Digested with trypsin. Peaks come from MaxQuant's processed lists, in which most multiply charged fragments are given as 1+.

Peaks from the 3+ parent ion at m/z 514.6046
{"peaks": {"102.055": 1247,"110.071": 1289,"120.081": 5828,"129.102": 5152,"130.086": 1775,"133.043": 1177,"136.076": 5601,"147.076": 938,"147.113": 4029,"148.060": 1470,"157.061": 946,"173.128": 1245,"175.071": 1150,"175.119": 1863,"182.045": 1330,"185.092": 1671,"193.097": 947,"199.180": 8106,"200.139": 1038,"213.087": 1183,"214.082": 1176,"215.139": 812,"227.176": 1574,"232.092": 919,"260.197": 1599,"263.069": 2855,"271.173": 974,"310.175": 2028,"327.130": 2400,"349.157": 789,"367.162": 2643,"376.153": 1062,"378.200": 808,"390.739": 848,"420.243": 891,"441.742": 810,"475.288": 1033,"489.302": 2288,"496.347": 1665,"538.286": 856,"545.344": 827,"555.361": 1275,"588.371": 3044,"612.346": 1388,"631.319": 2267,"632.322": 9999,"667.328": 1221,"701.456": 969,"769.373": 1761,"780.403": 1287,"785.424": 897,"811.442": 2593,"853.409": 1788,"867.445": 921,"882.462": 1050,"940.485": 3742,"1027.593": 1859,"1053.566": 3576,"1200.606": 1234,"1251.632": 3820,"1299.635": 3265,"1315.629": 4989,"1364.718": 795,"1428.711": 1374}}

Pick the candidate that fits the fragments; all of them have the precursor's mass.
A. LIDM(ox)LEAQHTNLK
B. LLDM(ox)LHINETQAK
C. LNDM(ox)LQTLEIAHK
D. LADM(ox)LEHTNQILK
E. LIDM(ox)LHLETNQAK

A, peptide LIDM(ox)LEAQHTNLK. The b and y ions that match come to 11 for A, 7 for B, 2 for C, 3 for D and 7 for E.

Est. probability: 0.99
Ion assignments: 102.06 -> immonium E, 110.07 -> immonium H, 129.10 -> y1-H2O, 130.09 -> y1-NH3, 147.11 -> y1, 199.18 -> a2, 227.18 -> b2, 260.20 -> y2, 376.15 -> int. IDM(ox), 475.29 -> y4, 612.35 -> y5, 811.44 -> y7, 940.49 -> y8, 1053.57 -> y9, 1200.61 -> y10, 1251.63 -> y11-CH4SO, 1315.63 -> y11, 1364.72 -> y12-CH4SO, 1428.71 -> y12